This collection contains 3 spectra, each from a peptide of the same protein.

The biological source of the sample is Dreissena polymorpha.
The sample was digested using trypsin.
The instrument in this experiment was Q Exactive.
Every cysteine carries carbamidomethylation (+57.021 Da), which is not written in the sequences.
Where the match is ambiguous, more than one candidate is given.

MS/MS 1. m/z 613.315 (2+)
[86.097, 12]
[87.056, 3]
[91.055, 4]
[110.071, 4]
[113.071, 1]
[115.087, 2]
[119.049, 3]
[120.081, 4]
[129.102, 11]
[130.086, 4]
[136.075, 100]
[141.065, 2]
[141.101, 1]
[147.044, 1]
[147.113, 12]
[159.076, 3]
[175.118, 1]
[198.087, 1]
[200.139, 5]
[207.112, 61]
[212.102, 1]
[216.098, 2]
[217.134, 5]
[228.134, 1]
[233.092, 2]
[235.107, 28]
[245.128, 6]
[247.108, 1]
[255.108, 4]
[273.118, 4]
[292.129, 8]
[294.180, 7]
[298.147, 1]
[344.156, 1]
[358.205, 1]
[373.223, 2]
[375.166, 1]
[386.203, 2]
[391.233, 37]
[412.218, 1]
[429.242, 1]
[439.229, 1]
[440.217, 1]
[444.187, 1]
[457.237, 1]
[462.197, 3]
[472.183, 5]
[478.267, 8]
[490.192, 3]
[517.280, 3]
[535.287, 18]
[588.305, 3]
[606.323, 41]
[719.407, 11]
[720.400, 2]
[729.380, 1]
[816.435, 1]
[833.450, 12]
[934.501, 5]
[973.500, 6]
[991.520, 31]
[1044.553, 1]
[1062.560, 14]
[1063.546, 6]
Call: YAGTNIAGSPFK 99%
Annotation:
m/z 86.097: imm L/I
m/z 87.056: imm N
m/z 120.081: imm F
m/z 129.102: y1-H2O
m/z 130.086: y1-NH3
m/z 136.075: imm Y
m/z 141.065: internal GT-H2O
m/z 147.113: y1
m/z 159.076: internal GT
m/z 198.087: internal TN-H2O
m/z 200.139: internal NI-CO
m/z 207.112: a2
m/z 216.098: internal TN
m/z 217.134: internal PF-CO
m/z 228.134: internal NI
m/z 235.107: b2
m/z 245.128: internal PF
m/z 255.108: internal GTN-H2O
m/z 273.118: internal GTN
m/z 292.129: b3
m/z 294.180: y2
m/z 344.156: internal AGTN
m/z 373.223: y3-H2O
m/z 375.166: b4-H2O
m/z 386.203: internal GTNI
m/z 391.233: y3
m/z 478.267: y4
m/z 490.192: b5-NH3
m/z 517.280: y5-H2O
m/z 535.287: y5
m/z 606.323: y6
m/z 719.407: y7
m/z 833.450: y8
m/z 934.501: y9
m/z 973.500: y10-H2O
m/z 991.520: y10
m/z 1044.553: y11-H2O
m/z 1062.560: y11

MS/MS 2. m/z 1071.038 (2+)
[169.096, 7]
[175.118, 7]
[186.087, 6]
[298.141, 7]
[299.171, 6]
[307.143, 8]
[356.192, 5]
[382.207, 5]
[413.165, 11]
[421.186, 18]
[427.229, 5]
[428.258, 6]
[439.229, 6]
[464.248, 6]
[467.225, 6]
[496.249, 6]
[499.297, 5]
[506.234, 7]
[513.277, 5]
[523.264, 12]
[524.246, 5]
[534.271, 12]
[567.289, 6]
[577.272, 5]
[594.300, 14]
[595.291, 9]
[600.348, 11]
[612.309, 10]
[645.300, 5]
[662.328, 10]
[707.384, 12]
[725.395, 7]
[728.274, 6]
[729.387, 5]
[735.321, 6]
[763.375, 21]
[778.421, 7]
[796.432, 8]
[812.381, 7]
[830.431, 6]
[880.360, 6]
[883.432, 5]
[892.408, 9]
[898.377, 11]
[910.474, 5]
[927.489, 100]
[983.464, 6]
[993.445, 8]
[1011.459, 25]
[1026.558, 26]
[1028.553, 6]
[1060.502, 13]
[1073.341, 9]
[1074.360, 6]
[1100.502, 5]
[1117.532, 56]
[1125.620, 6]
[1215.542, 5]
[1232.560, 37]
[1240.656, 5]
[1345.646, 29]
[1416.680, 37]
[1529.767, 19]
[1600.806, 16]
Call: GAGQGGLALAIDGPAETQINCK 99%
Annotation:
m/z 169.096: internal PA
m/z 186.087: b3
m/z 298.141: internal PAE
m/z 299.171: internal GGLA
m/z 307.143: y2
m/z 356.192: internal QIN
m/z 421.186: y3
m/z 523.264: b7-H2O
m/z 524.246: b7-NH3
m/z 534.271: y4
m/z 594.300: b8-H2O
m/z 612.309: b8
m/z 645.300: y5-NH3
m/z 662.328: y5
m/z 707.384: b9-H2O
m/z 725.395: b9
m/z 763.375: y6
m/z 778.421: b10-H2O
m/z 796.432: b10
m/z 1060.502: y9
m/z 1100.502: y10-NH3
m/z 1117.532: y10
m/z 1215.542: y11-NH3
m/z 1232.560: y11
m/z 1345.646: y12
m/z 1416.680: y13
m/z 1529.767: y14
m/z 1600.806: y15

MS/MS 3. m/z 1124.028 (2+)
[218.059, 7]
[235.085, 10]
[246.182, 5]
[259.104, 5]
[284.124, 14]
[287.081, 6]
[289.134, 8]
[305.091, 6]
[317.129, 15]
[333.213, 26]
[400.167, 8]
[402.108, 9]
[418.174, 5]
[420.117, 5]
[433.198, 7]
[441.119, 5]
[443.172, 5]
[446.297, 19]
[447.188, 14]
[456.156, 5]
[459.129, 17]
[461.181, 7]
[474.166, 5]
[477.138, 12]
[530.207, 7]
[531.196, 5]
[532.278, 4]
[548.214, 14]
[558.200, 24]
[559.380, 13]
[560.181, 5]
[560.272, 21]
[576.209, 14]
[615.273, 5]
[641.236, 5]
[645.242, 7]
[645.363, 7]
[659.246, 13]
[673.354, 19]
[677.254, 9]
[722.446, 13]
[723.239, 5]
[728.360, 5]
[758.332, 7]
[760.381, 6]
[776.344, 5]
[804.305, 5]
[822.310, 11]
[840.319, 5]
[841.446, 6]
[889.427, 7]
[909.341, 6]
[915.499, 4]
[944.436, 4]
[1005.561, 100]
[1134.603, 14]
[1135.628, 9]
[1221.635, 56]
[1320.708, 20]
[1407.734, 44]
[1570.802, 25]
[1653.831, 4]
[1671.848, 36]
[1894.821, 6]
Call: DGSCGVTYSVSEPGEYLISVK 99%
Annotation:
m/z 218.059: internal CG
m/z 246.182: y2
m/z 284.124: internal EPG
m/z 287.081: internal GSC-H2O
m/z 305.091: internal GSC
m/z 317.129: internal CGV
m/z 333.213: y3
m/z 402.108: b4-H2O
m/z 418.174: internal CGVT
m/z 420.117: b4
m/z 446.297: y4
m/z 447.188: internal PGEY
m/z 459.129: b5-H2O
m/z 477.138: b5
m/z 548.214: a6
m/z 558.200: b6-H2O
m/z 559.380: y5
m/z 560.272: internal PGEYL
m/z 576.209: b6
m/z 659.246: b7-H2O
m/z 673.354: internal PGEYLI
m/z 677.254: b7
m/z 722.446: y6
m/z 822.310: b8-H2O
m/z 840.319: b8
m/z 909.341: b9-H2O
m/z 1005.561: y9
m/z 1134.603: y10
m/z 1221.635: y11
m/z 1320.708: y12
m/z 1407.734: y13
m/z 1570.802: y14
m/z 1653.831: y15-H2O
m/z 1671.848: y15

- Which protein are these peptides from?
  Uncharacterized protein (DPMN_118122, A0A9D4JN80).